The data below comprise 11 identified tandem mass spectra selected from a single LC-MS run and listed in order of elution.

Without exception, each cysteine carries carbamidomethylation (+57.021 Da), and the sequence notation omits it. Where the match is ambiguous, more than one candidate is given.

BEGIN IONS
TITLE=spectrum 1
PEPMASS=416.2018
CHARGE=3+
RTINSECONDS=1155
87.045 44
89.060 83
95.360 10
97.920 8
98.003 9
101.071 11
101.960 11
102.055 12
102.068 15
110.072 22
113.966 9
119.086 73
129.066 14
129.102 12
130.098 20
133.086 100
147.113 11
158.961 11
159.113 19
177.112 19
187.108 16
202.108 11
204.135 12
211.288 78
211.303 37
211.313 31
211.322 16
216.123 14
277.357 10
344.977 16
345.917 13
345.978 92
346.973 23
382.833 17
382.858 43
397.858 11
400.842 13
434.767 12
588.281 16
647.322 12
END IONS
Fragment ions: 101.07 a2+ | 102.06 imm. E | 110.07 imm. H | 129.07 b2+ | 129.10 y1-H2O+ | 147.11 y1+ | 187.11 y2-NH3+ | 204.14 y2+ | 588.28 y10++
Proposed sequence: AGQM(+15.99)HIM(+15.99)LEGK (90%)
Calculated monoisotopic mass: 1245.5846 Da
From protein: Cytochrome c oxidase subunit 2 (ctaC, Q0KES8)

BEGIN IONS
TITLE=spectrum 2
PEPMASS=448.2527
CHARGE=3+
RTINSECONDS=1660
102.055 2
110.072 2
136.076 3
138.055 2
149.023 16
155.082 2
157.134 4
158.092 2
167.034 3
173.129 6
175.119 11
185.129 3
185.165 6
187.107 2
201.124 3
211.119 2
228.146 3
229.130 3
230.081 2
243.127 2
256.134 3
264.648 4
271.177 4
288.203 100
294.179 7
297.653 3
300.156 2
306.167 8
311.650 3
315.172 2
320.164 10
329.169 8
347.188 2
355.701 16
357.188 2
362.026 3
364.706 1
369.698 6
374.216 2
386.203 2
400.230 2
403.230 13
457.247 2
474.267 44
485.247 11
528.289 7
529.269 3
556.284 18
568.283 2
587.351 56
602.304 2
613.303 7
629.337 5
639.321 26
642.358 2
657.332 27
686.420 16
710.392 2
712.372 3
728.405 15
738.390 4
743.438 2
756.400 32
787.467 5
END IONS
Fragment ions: 102.06 imm. E | 157.13 int. IA-CO | 158.09 y1-NH3+ | 173.13 int. TV-CO | 175.12 y1+ | 185.13 int. IA | 201.12 int. TV | 211.12 b2-NH3+ | 228.15 b2+ | 243.13 b4++ | 271.18 y2-NH3+ | 288.20 y2+ | 294.18 y5++ | 300.16 int. IAD | 320.16 b6-H2O++ | 329.17 b6++ | 357.19 b3+ | 369.70 b7-H2O++ | 386.20 y3-NH3+ | 403.23 y3+ | 474.27 y4+ | 485.25 b4+ | 528.29 a5+ | 556.28 b5+ | 587.35 y5+ | 629.34 a6+ | 639.32 b6-H2O+ | 657.33 b6+ | 686.42 y6+ | 728.41 a7+ | 738.39 b7-H2O+ | 756.40 b7+ | 787.47 y7+
Proposed sequence: AREQATVIADIR (99%)
Calculated monoisotopic mass: 1341.7365 Da
From protein: H-NS histone family protein (H16_B0227, Q0K4P6)

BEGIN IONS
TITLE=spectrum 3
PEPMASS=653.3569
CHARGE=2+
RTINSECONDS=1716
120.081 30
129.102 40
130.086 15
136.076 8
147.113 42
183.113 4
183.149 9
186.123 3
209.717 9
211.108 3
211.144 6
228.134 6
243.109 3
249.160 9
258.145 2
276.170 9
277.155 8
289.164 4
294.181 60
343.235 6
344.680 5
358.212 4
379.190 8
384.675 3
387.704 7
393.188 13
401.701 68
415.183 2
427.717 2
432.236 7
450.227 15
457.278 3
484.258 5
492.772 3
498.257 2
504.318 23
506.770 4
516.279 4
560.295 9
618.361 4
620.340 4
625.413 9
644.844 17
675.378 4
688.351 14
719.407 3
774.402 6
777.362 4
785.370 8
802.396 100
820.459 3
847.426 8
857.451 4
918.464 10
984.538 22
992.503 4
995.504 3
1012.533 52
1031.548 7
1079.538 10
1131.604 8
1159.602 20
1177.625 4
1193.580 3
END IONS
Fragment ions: 120.08 imm. F | 129.10 y1-H2O+ | 130.09 y1-NH3+ | 147.11 y1+ | 183.15 int. PL-CO | 211.14 int. PL | 243.11 int. QN | 276.17 y2-H2O+ | 277.16 y2-NH3+ | 294.18 y2+ | 344.68 b5++ | 358.21 int. PLF | 393.19 b6-NH3++ | 401.70 b6++ | 432.24 b3+ | 450.23 b7++ | 498.26 b8-NH3++ | 504.32 y4+ | 506.77 b8++ | 560.30 b4+ | 618.36 y5+ | 644.84 precursor-NH3++ | 688.35 b5+ | 774.40 a6+ | 785.37 b6-NH3+ | 802.40 b6+ | 857.45 y7-NH3+ | 984.54 a8+ | 995.50 b8-NH3+ | 1012.53 b8+ | 1131.60 a9+ | 1159.60 b9+
Proposed sequence: RFQQQNPLFK (99%)
Calculated monoisotopic mass: 1304.6990 Da
From protein: Small ribosomal subunit protein bS18 (rpsR, Q0K9E7)
Probable second peptide in the scan: INSGDTVYNPVK (2+), giving 228.13 b2+ | 343.24 y3+ | 457.28 y4+ | 620.34 y5+ | 719.41 y6+ | 820.46 y7+ | 992.50 y9+ | 1079.54 y10+ | 1193.58 y11+

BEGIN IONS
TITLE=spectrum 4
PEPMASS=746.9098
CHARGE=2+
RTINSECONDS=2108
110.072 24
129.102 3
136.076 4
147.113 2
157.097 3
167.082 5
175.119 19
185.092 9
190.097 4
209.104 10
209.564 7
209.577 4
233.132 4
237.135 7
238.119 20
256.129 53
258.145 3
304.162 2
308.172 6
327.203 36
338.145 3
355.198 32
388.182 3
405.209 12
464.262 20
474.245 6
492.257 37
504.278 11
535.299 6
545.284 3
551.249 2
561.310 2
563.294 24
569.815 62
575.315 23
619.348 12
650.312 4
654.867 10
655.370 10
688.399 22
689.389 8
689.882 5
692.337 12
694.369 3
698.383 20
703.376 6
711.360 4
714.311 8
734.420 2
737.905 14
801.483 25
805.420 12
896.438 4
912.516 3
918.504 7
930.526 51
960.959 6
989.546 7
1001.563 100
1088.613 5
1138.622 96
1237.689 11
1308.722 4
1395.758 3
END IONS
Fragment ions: 110.07 imm. H | 157.10 a2+ | 167.08 b2-H2O+ | 175.12 y1+ | 185.09 b2+ | 209.10 int. HA | 237.14 int. VH | 238.12 b3-H2O+ | 256.13 b3+ | 258.15 int. SAV | 304.16 y2+ | 308.17 int. AVH | 327.20 a4+ | 338.15 int. HAE | 355.20 b4+ | 388.18 y3-NH3+ | 405.21 y3+ | 464.26 a5+ | 474.25 b5-H2O+ | 492.26 b5+ | 504.28 y4+ | 535.30 a6+ | 545.28 b6-H2O+ | 563.29 b6+ | 569.82 y10++ | 575.32 y5+ | 619.35 y11++ | 654.87 y12++ | 655.37 y12++ isotope | 688.40 y6+ | 692.34 b7+ | 698.38 y13++ | 737.91 precursor-H2O++ | 801.48 y7+ | 805.42 b8+ | 912.52 y8-H2O+ | 918.50 b9+ | 930.53 y8+ | 989.55 b10+ | 1001.56 y9+ | 1088.61 b11+ | 1138.62 y10+ | 1237.69 y11+ | 1308.72 y12+ | 1395.76 y13+
Proposed sequence: PSAVHAELLAVTER (99%)
Calculated monoisotopic mass: 1491.8045 Da
From protein: Phosphogluconate dehydratase (edd1, Q0KCF2)

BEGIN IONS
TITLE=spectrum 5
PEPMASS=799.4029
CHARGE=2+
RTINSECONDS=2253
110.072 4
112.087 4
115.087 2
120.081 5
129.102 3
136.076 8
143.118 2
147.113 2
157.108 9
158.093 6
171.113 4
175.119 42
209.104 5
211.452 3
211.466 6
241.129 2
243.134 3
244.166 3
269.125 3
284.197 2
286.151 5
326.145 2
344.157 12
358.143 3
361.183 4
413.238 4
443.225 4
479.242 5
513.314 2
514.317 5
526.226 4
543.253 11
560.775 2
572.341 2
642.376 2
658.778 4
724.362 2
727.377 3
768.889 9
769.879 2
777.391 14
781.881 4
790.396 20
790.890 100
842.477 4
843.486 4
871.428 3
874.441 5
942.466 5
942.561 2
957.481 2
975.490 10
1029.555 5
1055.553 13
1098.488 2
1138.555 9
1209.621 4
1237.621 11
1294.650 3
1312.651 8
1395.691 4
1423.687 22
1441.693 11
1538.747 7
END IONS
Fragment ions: 112.09 imm. R-NH3 | 120.08 imm. F | 136.08 imm. Y | 157.11 y1-H2O+ | 158.09 y1-NH3+ | 175.12 y1+ | 243.13 int. EL | 269.13 b2-NH3+ | 286.15 b2+ | 326.15 b3-NH3+ | 344.16 y3-NH3+ | 361.18 y3+ | 443.23 y4-NH3+ | 479.24 b9-H2O++ | 526.23 b5-NH3+ | 543.25 b5+ | 560.78 b10-H2O++ | 724.36 y6+ | 727.38 b7+ | 790.40 precursor-H2O++ | 790.89 precursor-NH3++ | 871.43 y7+ | 874.44 b8+ | 942.47 y8+ | 957.48 b9-H2O+ | 975.49 b9+ | 1055.55 y9+ | 1138.56 b10+ | 1209.62 a11+ | 1237.62 b11+ | 1294.65 b12+ | 1312.65 y12+ | 1395.69 a13+ | 1423.69 b13+ | 1441.69 y13+
Proposed sequence: REGAELAFTYVGER (99%)
Calculated monoisotopic mass: 1596.7896 Da
From protein: Enoyl-[acyl-carrier-protein] reductase [NADH] (fabI1, Q0K919)

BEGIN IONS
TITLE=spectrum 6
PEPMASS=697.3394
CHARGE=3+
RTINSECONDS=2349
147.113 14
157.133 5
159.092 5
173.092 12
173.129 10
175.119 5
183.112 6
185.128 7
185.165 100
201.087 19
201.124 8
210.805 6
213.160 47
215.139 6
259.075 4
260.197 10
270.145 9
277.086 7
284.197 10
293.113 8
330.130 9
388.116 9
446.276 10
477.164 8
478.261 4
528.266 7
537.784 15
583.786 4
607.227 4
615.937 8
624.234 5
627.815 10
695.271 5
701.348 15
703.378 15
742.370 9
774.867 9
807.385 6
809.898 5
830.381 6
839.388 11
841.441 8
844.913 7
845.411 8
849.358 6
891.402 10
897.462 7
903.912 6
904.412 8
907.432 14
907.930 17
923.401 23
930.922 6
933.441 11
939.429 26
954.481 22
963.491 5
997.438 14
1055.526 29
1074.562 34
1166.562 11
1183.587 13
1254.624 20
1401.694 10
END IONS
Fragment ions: 147.11 y1+ | 157.13 int. IA-CO | 159.09 imm. W | 173.09 int. AE-CO | 185.13 int. IA | 185.17 a2+ | 201.09 int. AE | 213.16 b2+ | 259.08 int. EM(+15.99)-H2O | 260.20 y2+ | 277.09 int. EM(+15.99) | 284.20 b3+ | 330.13 int. AEE | 446.28 y3+ | 477.16 int. AEEM(+15.99) | 528.27 y10++ | 583.79 y11-NH3++ | 627.82 y12++ | 701.35 y13++ | 703.38 y6+ | 774.87 y14++ | 807.39 y15-CH4SO++ | 830.38 y15-H2O++ | 839.39 y15++ | 897.46 y8+ | 903.91 y16++ | 904.41 y16++ isotope | 907.43 b8+ | 930.92 y17-NH3++ | 939.43 y17++ | 954.48 y9+ | 1055.53 y10+ | 1166.56 y11-NH3+ | 1183.59 y11+ | 1254.62 y12+ | 1401.69 y13+
Proposed sequence: VIAEEM(+15.99)FAQTGGHGAEWLK (99%)
Calculated monoisotopic mass: 2088.9939 Da
From protein: Pilus assembly protein FimV (fimV, Q0K8H2)

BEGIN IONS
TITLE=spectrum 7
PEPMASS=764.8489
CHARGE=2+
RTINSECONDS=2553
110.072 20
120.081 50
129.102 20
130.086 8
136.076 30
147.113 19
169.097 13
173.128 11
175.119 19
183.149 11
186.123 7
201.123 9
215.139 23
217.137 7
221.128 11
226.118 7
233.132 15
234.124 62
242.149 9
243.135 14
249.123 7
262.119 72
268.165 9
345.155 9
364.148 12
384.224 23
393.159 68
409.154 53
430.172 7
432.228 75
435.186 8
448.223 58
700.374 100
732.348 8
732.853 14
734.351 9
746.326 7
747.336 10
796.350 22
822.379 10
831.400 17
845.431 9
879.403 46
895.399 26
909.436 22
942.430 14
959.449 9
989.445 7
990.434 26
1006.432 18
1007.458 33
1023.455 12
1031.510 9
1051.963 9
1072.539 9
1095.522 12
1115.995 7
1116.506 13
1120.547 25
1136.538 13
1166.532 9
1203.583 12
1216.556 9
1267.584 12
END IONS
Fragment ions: 120.08 imm. F | 129.10 y1-H2O+ | 130.09 y1-NH3+ | 147.11 y1+ | 234.12 a2+ | 262.12 b2+ | 345.16 b3-CH4SO+ | 409.15 b3+ | 432.23 y4+ | 732.85 precursor-CH4SO++ | 746.33 b7-H2O+ | 822.38 y8+ | 879.40 y9+ | 989.45 y10-H2O+ | 990.43 y10-NH3+ | 1007.46 y10+ | 1120.55 y11+ | 1203.58 y12-CH4SO+ | 1267.58 y12+
Proposed sequence: NFM(+15.99)IQGGGFEPGMK (99%)
Calculated monoisotopic mass: 1527.6850 Da
From protein: Peptidyl-prolyl cis-trans isomerase (ppiB, Q0KCB2)

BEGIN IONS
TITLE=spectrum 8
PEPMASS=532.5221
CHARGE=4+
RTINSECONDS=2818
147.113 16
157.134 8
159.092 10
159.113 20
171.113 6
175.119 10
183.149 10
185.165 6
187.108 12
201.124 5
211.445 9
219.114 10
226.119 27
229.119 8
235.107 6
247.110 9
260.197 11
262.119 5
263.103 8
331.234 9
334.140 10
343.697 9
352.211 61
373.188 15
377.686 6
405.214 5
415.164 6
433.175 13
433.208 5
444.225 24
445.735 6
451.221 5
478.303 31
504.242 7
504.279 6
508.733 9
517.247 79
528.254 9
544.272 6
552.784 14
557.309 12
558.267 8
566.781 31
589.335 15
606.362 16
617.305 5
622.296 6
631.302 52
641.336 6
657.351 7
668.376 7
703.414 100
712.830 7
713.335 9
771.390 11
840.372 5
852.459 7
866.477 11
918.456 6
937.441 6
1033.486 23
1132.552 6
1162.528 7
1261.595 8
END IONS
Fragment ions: 147.11 y1+ | 159.09 imm. W | 201.12 int. VE-CO | 219.11 int. FA | 226.12 int. PQ | 229.12 int. VE | 235.11 int. FD-CO | 260.20 y2+ | 262.12 int. NF | 263.10 int. FD | 331.23 y3+ | 343.70 y6-NH3++ | 352.21 y6++ | 373.19 int. PQF | 377.69 b6-NH3++ | 444.23 int. PQFA | 451.22 b7-NH3++ | 478.30 y4+ | 508.73 b8-NH3++ | 517.25 b8++ | 557.31 int. PQFAL | 558.27 b9-NH3++ | 566.78 b9++ | 589.34 y5-NH3+ | 606.36 y5+ | 622.30 b10-H2O++ | 631.30 b10++ | 657.35 b5+ | 703.41 y6+ | 712.83 b11++ | 713.34 b11++ isotope | 771.39 b6+ | 866.48 y7+ | 918.46 b7+ | 1033.49 b8+ | 1132.55 b9+ | 1261.60 b10+
Proposed sequence: KRDWANFDVEYPQFALK (99%)
Calculated monoisotopic mass: 2126.0585 Da
From protein: Lytic transglycosylase domain-containing protein (H16_A0250, Q0KF19)

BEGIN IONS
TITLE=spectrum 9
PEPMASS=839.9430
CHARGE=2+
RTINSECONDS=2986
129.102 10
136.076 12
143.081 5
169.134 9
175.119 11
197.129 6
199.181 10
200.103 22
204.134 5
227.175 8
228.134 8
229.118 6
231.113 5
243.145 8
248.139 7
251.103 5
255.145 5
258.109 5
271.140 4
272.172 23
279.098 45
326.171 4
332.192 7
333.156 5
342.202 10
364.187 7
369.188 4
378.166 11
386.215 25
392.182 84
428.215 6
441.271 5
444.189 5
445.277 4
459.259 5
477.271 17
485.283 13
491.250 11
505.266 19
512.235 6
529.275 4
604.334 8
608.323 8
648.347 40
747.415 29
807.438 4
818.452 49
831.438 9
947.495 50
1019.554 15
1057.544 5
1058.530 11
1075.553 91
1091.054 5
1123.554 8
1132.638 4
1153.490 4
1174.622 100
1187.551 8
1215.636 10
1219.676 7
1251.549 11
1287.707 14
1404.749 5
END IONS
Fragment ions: 136.08 imm. Y | 175.12 y1+ | 199.18 int. LI-CO | 227.18 int. LI | 228.13 int. VQ | 229.12 int. DL | 251.10 a2+ | 255.15 y2-NH3+ | 258.11 int. QE | 272.17 y2+ | 279.10 b2+ | 342.20 int. DLI | 364.19 a3+ | 369.19 y3-NH3+ | 386.22 y3+ | 392.18 b3+ | 428.22 int. VQEA | 441.27 int. DLIV | 477.27 a4+ | 485.28 y4+ | 505.27 b4+ | 529.28 y9-H2O++ | 604.33 b5+ | 648.35 y5+ | 747.42 y6+ | 818.45 y7+ | 831.44 precursor-NH3++ | 947.50 y8+ | 1057.54 y9-H2O+ | 1058.53 y9-NH3+ | 1075.55 y9+ | 1174.62 y10+ | 1287.71 y11+
Proposed sequence: YDLIVQEAVYVNPR (99%)
Calculated monoisotopic mass: 1677.8726 Da
From protein: Hypothetical outer membrane protein (H16_A2046, Q0KA25)

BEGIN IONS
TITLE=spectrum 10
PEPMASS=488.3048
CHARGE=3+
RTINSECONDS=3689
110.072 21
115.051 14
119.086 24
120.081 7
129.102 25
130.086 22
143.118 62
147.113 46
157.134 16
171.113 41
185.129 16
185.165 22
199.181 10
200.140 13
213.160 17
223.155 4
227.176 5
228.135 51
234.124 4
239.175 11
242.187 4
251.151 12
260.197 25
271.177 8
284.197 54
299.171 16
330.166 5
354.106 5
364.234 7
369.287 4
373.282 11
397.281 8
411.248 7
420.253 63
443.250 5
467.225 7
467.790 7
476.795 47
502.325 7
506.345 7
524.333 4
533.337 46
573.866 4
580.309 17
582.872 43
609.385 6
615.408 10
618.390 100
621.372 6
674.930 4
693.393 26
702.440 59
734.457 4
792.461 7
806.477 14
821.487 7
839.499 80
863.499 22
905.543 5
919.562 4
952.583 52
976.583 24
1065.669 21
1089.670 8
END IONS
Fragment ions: 110.07 imm. H | 115.05 b2+ | 129.10 y1-H2O+ | 130.09 y1-NH3+ | 143.12 int. GI-CO | 147.11 y1+ | 157.13 int. IA-CO | 171.11 int. GI | 185.13 int. IA | 185.17 int. VI-CO | 199.18 int. IL-CO | 200.14 a3+ | 213.16 int. VI | 223.16 int. LH-CO | 227.18 int. IL | 228.14 b3+ | 242.19 y2-H2O+ | 251.15 int. LH | 260.20 y2+ | 271.18 a4+ | 284.20 int. IAV | 299.17 b4+ | 330.17 int. SLE | 364.23 int. ILH | 373.28 y3+ | 397.28 int. IAVI | 411.25 y7-H2O++ | 420.25 y7++ | 443.25 int. SLEI | 467.23 int. HSLE | 467.79 y8-H2O++ | 476.80 y8++ | 502.33 y4+ | 524.33 y9-H2O++ | 533.34 y9++ | 573.87 y10-H2O++ | 582.87 y10++ | 609.39 y11-H2O++ | 615.41 y5+ | 618.39 y11++ | 674.93 y12++ | 702.44 y6+ | 821.49 y7-H2O+ | 839.50 y7+ | 952.58 y8+ | 1065.67 y9+
Proposed sequence: GGIAVILHSLEILK (99%)
Calculated monoisotopic mass: 1461.8919 Da
From protein: M20/M25/M40 family metallo-hydrolase (H16_B1105, Q0K278)

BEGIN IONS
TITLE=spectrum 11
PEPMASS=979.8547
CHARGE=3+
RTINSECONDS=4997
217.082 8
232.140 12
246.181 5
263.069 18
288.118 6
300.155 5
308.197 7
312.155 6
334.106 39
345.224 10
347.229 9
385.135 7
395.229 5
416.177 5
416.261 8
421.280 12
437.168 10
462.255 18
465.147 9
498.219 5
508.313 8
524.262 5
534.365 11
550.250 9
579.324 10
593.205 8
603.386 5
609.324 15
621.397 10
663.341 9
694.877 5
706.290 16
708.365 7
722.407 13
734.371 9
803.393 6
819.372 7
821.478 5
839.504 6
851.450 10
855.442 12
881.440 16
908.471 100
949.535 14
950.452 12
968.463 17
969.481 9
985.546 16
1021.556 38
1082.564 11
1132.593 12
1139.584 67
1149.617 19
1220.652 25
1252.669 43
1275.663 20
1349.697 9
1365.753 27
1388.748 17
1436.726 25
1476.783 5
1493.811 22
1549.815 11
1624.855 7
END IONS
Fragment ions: 217.08 int. SE | 246.18 y2+ | 288.12 int. SEA | 300.16 int. IGE | 308.20 int. PPL | 347.23 y3+ | 395.23 int. SPPL | 416.18 int. SEAQ | 421.28 int. PPLI | 437.17 b4+ | 462.26 y4+ | 534.37 int. PPLII | 550.25 b5+ | 609.32 y5+ | 621.40 int. PPLIIS | 663.34 b6+ | 722.41 y6+ | 734.37 b7+ | 851.45 y7+ | 881.44 b8+ | 908.47 y8+ | 968.46 b9+ | 985.55 y18++ | 1021.56 y9+ | 1132.59 y10-NH3+ | 1149.62 y10+ | 1220.65 y11+ | 1275.66 b12+ | 1349.70 y12+ | 1388.75 b13+ | 1436.73 y13+ | 1549.82 y14+
Proposed sequence: YTGDILAFSPPLIISEAQIGELFDTVK (99%)
Calculated monoisotopic mass: 2936.5423 Da
From protein: Aspartate aminotransferase family protein (aptA, Q0KEZ8)

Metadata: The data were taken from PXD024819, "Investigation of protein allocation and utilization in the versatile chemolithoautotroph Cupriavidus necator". The sample was obtained from Cupriavidus necator H16. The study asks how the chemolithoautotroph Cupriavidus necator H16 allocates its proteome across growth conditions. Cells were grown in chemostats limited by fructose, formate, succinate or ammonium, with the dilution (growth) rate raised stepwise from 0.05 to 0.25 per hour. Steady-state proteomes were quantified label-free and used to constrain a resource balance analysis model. Sample details: strain: H16 (DSM 428); genome: GCA_000009285.2; material: whole cells; setting: chemostat steady state; medium: minimal medium, ammonium limitation (fructose carbon source); dilution rate: 0.25 per hour. Peptides were generated by digestion with trypsin. Note that the data were acquired on Q Exactive HF with HCD fragmentation.